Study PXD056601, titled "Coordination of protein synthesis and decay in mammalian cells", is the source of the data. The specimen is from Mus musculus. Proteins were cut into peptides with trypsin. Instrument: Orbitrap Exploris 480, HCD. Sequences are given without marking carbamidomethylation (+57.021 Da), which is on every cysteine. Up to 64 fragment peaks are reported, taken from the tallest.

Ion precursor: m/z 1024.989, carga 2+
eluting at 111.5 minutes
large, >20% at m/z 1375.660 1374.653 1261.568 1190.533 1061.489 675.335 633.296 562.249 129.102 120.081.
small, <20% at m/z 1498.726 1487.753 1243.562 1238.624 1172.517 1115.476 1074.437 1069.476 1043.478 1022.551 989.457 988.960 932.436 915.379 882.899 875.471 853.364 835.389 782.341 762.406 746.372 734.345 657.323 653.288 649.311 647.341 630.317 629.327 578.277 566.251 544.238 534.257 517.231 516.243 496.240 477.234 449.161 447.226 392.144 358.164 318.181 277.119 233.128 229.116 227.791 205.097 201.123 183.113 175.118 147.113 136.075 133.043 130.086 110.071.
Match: LGFEDLIAEPETTHSFDK, probability 0.99
Elemental formula: C92H137N21O32; Precursor neutral mass: 2047.963 Da; Order not shown by the fragments: L1-F3, P10-E11, S15-D17
Interpreted peaks: 147.11 y1, 496.24 y4, 633.30 y5, 734.35 y6, 835.39 y7, 1061.49 y9, 1190.53 y10, 1261.57 y11, 1374.65 y12, 318.18 b3, 447.23 b4, 562.25 b5, 675.34 b6, 129.10 y1-H2O, 130.09 y1-NH3, 1043.48 y9-H2O, 1172.52 y10-H2O, 1243.56 y11-H2O, 544.24 b5-H2O, 657.32 b6-H2O, 534.26 a5, 647.34 a6, 201.12 internal DL-CO, 205.10 internal GF, 229.12 internal DL, 277.12 internal FE, 358.16 internal EDL, 392.14 internal FED, 653.29 internal PETTHS, 110.07 H immonium, 120.08 F immonium, 1375.66 y12 M+1